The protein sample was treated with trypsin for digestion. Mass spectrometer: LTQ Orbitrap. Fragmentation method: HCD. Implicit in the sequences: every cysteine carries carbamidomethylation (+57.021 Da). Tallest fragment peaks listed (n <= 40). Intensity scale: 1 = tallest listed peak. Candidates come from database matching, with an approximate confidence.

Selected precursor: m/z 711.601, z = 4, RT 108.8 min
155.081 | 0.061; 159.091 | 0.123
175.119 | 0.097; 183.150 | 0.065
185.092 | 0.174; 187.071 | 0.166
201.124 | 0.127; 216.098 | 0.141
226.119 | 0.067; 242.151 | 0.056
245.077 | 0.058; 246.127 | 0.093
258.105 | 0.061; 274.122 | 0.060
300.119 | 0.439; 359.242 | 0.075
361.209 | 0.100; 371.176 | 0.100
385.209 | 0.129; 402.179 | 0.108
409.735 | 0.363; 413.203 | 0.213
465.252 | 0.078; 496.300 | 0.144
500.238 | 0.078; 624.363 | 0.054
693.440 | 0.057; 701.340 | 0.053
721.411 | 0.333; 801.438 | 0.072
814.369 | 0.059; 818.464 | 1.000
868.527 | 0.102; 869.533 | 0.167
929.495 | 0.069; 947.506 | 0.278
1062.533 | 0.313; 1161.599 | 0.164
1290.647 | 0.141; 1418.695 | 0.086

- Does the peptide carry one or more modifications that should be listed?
  Yes. Modification list: acetylation on the N-terminus.

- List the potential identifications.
  * (ac)-AADISQWAGPLCLQEVDEPPQHALR (confidence 99%)

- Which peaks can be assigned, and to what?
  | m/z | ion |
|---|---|
| 155.081 | int GP |
| 159.091 | immonium W |
| 175.119 | y1 |
| 185.092 | b2 |
| 187.071 | int AD |
| 201.124 | int IS |
| 216.098 | int SQ |
| 226.119 | int PQ |
| 242.151 | int LQ |
| 245.077 | int DE |
| 246.127 | int LC-CO |
| 274.122 | int LC |
| 300.119 | b3 |
| 359.242 | y3 |
| 361.209 | y6^2+ |
| 371.176 | int PLC |
| 385.209 | a4 |
| 402.179 | int SQW |
| 409.735 | y7^2+ |
| 413.203 | b4 |
| 465.252 | y8-H2O^2+ |
| 496.300 | y4 |
| 500.238 | b5 |
| 624.363 | y5 |
| 701.340 | y12-NH3^2+ |
| 721.411 | y6 |
| 801.438 | y7-NH3 |
| 814.369 | b7 |
| 818.464 | y7 |
| 929.495 | y8-H2O |
| 947.506 | y8 |
| 1062.533 | y9 |
| 1161.599 | y10 |
| 1290.647 | y11 |
| 1418.695 | y12 |